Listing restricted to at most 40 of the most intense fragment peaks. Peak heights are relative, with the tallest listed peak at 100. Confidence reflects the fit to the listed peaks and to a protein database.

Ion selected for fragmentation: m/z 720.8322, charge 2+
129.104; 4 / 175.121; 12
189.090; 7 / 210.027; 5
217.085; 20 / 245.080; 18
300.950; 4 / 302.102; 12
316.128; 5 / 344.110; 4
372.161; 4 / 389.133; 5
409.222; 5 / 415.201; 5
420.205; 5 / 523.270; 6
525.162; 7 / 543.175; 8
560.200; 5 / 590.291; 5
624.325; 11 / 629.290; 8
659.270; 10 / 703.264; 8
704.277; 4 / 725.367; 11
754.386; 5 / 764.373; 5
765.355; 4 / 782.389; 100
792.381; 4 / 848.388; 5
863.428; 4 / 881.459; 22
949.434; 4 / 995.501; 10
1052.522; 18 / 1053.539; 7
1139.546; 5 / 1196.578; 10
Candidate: DEGSGNVGTTNSFR
Conf.: 99%
Runners-up: nothing close
Modifications: none; Elemental formula: C57H89N19O25; Precursor mass error: +15.4 ppm; Explained intensity: 76%; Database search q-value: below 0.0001; Neutral mass: 1439.650 Da; Residues whose order the peaks leave open: D1-E2, S12-F13
Assigned peaks: 175.121 is y1, 409.222 is y3, 523.270 is y4, 624.325 is y5, 725.367 is y6, 782.389 is y7, 881.459 is y8, 995.501 is y9, 1052.522 is y10, 1139.546 is y11, 1196.578 is y12, 245.080 is b2, 302.102 is b3, 389.133 is b4, 560.200 is b6, 659.270 is b7, 764.373 is y7-H2O, 765.355 is y7-NH3, 543.175 is b6-NH3, 217.085 is a2, 316.128 is internal-GSGN

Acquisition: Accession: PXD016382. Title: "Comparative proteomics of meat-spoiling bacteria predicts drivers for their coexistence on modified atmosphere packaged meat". Sample conditions: material: bacterial cells; medium: meat simulation medium; time: exponential growth phase. Enzymatic digestion was performed using trypsin. The spectra come from Q Exactive HF-X, and fragmentation was by HCD.